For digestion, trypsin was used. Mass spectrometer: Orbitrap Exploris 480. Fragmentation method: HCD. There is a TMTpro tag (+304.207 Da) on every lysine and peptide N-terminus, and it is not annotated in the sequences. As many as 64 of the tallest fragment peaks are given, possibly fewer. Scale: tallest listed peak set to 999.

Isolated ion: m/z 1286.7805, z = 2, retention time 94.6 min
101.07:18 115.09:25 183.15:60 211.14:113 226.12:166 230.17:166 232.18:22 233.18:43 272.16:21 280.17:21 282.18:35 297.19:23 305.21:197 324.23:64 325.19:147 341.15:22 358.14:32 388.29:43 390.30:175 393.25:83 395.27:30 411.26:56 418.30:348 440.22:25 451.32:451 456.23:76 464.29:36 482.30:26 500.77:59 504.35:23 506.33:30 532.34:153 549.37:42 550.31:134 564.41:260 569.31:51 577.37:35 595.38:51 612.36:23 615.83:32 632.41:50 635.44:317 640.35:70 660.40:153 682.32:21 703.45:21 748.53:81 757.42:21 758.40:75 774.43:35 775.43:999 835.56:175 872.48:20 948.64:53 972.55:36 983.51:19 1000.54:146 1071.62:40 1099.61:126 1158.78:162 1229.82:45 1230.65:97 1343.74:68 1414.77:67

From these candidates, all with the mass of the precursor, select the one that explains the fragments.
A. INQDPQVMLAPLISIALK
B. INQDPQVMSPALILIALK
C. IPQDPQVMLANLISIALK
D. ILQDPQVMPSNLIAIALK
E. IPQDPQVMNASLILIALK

A - INQDPQVMLAPLISIALK. Matched b and y ions stand at 18 for A, 12 for B, 7 for C, 5 for D and 5 for E.

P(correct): 99%
Fragment assignments: 101.07 Imm-Q, 183.15 internal PL-CO, 211.14 internal PL, 226.12 internal PQ, 272.16 internal SIA, 282.18 internal LAP, 305.21 intact tag, 324.23 internal PLI, 325.19 internal PQV, 341.15 internal QDP, 358.14 internal NQD, 390.30 a1, 395.27 internal LAPL, 411.26 internal PLIS, 418.30 b1, 440.22 internal DPQV, 451.32 y1, 456.23 internal PQVM, 504.35 a2, 532.34 b2, 564.41 y2, 569.31 internal PQVML, 595.38 internal PLISIA, 632.41 a3, 635.44 y3, 640.35 internal PQVMLA, 660.40 b3, 748.53 y4, 757.42 b4-H2O, 758.40 b4-NH3, 775.43 b4, 835.56 y5, 872.48 b5, 948.64 y6, 972.55 a6, 983.51 b6-NH3, 1000.54 b6, 1071.62 a7, 1099.61 b7, 1158.78 y8, 1229.82 y9, 1230.65 b8, 1343.74 b9, 1414.77 b10